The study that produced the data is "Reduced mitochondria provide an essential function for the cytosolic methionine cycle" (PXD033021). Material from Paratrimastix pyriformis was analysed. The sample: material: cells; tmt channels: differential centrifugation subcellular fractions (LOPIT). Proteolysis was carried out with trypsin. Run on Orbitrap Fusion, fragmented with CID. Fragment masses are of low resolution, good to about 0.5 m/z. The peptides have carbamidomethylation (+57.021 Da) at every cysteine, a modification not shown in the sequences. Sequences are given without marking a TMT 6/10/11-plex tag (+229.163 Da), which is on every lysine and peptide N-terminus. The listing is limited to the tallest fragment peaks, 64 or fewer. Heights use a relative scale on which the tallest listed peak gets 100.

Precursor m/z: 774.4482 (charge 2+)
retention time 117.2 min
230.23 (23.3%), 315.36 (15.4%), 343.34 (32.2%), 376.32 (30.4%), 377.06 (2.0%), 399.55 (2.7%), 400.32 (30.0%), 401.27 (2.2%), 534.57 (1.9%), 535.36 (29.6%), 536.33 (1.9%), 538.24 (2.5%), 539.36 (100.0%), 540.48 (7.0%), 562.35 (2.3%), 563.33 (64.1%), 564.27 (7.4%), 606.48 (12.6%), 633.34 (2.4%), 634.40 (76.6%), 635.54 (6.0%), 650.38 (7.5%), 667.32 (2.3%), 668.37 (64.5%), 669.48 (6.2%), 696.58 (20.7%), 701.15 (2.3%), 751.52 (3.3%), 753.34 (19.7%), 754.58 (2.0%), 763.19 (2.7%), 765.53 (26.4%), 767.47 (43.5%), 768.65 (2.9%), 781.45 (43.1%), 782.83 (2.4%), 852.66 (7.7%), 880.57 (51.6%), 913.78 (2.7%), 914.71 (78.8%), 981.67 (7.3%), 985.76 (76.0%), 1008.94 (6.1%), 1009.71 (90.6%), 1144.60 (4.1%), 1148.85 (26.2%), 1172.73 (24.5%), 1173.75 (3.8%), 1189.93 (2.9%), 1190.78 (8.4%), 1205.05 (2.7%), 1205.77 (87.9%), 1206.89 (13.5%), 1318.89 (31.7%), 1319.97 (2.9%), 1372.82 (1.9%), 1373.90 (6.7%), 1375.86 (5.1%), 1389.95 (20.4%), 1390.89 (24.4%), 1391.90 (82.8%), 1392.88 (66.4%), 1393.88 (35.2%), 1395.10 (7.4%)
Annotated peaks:
- a1, 315.36
- b1, 343.34
- y1, 376.32
- b2, 400.32
- b2 M+1, 401.27
- a3, 535.36
- y2, 539.36
- y2 M+1, 540.48
- b3, 563.33
- b3 M+1, 564.27
- a4, 606.48
- b4, 634.40
- b4 M+1, 635.54
- y3-H2O, 650.38
- y3, 668.37
- y3 M+1, 669.48
- precursor-H2O++, 765.53
- y4, 767.47
- y4 M+1, 768.65
- b5, 781.45
- a6, 852.66
- b6, 880.57
- y5, 914.71
- a7, 981.67
- y6, 985.76
- b7, 1009.71
- a8, 1144.60
- y7, 1148.85
- b8, 1172.73
- b8 M+1, 1173.75
- y8, 1205.77
- y8 M+1, 1206.89
Candidates:
1) LGYAFVEYK, confident, 99%
Modified residues: only the fixed ones; Elemental formula: C70[13C]8H116N12[15N]2O18; Calculated monoisotopic mass: 1546.8801 Da; Precursor error: +1.1 ppm; Intensity explained: 73%; Cleavages seen: 8 of 8; Organism: Paratrimastix pyriformis; Neutral mass: 1546.882 Da